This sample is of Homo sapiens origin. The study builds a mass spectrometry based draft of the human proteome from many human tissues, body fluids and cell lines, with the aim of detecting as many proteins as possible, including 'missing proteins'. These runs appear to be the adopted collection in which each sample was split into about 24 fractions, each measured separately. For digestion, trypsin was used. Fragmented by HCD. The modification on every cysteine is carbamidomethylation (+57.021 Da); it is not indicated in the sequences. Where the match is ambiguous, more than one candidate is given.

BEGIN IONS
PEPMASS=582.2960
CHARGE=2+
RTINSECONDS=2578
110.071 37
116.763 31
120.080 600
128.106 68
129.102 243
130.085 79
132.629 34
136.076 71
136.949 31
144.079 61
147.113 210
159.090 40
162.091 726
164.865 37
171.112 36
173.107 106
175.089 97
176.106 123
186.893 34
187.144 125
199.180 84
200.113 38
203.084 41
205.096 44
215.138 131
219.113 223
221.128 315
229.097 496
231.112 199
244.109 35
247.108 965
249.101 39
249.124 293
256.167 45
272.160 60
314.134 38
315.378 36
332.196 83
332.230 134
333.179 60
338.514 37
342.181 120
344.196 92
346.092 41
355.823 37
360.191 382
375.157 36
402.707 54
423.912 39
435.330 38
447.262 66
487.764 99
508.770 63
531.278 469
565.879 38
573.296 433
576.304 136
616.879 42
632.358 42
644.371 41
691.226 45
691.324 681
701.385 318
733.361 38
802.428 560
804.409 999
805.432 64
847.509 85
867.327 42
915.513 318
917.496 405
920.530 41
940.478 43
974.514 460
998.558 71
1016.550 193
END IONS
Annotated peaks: 147.113: y1 +K; 332.230: y3 +GK; 447.262: y4 +D; 576.304: y5 +E; 691.324: y6 +D; 804.409: y7 +L; 402.707: y7^2; 917.496: y8 +L; 974.514: y9 +G; 487.764: y9^2; 247.108: b2 +[Acetyl]-FG; 360.191: b3 +L; 129.102: y1-H2O; 130.085: y1-NH3; 229.097: b2-H2O; 342.181: b3-H2O; 162.091: a1; 219.113: a2; 332.196: a3; 573.296: precursor-H2O^2; 171.112: int. GL; 120.080: Imm-F
Plausible peptides:
1. [Acetyl]-FGLLDEDGKK: highly likely, 90%
Modified residues: acetylation on the N-terminus
Chemical formula: C52H82N12O18
Theoretical neutral mass: 1162.5870 Da
Intensity explained: 60%
Backbone bonds with an ion: 8 of 9
Order not fixed by the main ion series: G8-K9